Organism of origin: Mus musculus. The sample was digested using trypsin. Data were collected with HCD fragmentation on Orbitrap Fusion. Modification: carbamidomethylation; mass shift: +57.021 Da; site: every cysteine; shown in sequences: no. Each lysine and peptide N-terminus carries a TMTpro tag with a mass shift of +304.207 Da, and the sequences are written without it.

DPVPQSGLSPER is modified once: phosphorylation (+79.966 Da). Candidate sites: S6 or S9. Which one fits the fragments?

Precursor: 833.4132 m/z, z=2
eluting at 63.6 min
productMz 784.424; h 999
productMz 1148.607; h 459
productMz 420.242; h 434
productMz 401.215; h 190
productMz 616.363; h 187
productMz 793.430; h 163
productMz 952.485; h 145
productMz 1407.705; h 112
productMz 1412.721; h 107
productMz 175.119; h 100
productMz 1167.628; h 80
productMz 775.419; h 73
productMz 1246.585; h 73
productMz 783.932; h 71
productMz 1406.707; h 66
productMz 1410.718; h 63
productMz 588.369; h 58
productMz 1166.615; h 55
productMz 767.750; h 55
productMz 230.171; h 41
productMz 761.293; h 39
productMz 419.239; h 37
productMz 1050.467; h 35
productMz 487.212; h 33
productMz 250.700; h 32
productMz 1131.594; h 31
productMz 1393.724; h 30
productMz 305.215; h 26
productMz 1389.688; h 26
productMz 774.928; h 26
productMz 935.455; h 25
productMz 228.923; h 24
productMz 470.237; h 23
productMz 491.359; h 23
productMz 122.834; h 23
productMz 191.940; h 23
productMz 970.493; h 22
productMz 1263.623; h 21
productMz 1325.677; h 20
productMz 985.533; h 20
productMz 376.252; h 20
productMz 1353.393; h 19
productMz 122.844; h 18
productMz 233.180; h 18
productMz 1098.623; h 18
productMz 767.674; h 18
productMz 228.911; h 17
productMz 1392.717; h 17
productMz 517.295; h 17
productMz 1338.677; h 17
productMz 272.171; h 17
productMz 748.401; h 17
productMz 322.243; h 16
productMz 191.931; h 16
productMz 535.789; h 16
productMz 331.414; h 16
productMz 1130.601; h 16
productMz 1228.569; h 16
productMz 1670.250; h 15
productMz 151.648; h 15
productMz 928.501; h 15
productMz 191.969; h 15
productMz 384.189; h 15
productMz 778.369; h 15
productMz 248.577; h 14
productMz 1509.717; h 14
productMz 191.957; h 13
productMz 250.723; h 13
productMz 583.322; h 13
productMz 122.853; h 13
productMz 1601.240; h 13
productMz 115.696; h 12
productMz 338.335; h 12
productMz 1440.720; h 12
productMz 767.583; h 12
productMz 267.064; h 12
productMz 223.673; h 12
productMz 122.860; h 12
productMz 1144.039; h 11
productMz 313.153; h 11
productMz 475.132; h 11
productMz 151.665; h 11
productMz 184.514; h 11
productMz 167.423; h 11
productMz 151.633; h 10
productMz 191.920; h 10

There is a fit between b6 at 928.501, b7 at 985.533 and b8 at 1098.623 and S9, and none between b6 at 928.501, b7 at 985.533 and b8 at 1098.623 and S6. Position of the modification: S9. Written out: DPVPQSGLS[+79.9663]PER.

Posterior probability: 0.99
Peak assignments: y1 at 175.119; intact tag at 305.215; int. PQS at 313.153; y3-NH3 at 384.189; y3 at 401.215; b1 at 420.242; y4-H3PO4 at 470.237; b2 at 517.295; y5-H3PO4 at 583.322; a3 at 588.369; b3 at 616.363; precursor-H3PO4 2+ at 784.424; b6 at 928.501; y9-H3PO4 at 952.485; b7 at 985.533; y9 at 1050.467; b8 at 1098.623; y11-H3PO4 at 1148.607; b9-H3PO4 at 1167.628; y11-H2O at 1228.569; y11 at 1246.585; b11-H3PO4 at 1393.724